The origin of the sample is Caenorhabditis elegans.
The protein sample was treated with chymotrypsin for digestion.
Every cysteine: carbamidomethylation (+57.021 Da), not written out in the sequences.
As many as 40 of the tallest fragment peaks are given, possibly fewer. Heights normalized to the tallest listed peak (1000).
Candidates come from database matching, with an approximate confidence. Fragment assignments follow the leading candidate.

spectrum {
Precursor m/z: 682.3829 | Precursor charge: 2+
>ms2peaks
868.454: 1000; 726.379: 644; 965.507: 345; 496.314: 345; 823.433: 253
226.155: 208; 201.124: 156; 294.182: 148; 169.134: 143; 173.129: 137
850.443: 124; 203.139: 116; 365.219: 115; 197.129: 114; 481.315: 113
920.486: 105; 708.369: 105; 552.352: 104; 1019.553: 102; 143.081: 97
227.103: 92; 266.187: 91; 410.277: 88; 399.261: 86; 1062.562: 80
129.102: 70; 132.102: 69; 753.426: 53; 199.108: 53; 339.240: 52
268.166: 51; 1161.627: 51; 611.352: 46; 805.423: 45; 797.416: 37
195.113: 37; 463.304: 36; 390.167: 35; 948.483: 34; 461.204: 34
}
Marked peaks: y1 = 132.102 | b2 = 143.081 | internal PV-CO = 169.134 | internal PP = 195.113 | internal PV = 197.129 | y2 = 203.139 | internal PK = 226.155 | internal PVA = 268.166 | internal PPV = 294.182 | internal PKL = 339.240 | internal PPVA = 365.219 | y4 = 399.261 | internal APKL = 410.277 | b5-H2O = 463.304 | b5 = 481.315 | y5 = 496.314 | b6 = 552.352 | internal PKLASN = 611.352 | b8 = 753.426 | b9-H2O = 850.443 | b9 = 868.454 | b10-NH3 = 948.483 | b10 = 965.507 | b11 = 1062.562 | b12 = 1161.627
Assignment: AAPKLASNDPPVAL (99%)
Modifications: none; Formula: C61H102N16O19; Calculated monoisotopic mass: 1362.7507 Da; Precursor mass error: +0.4 ppm; Cleavages seen: 9 of 13; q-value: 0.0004; Protein: Protein disulfide-isomerase (pdi-3, G5ED07); Position in protein: 62-75; Organism: Caenorhabditis elegans; Measured neutral mass: 1362.751 Da; Specificity: one end was not made by the enzyme; Stretches of unproven order: P3-L5, S7-N8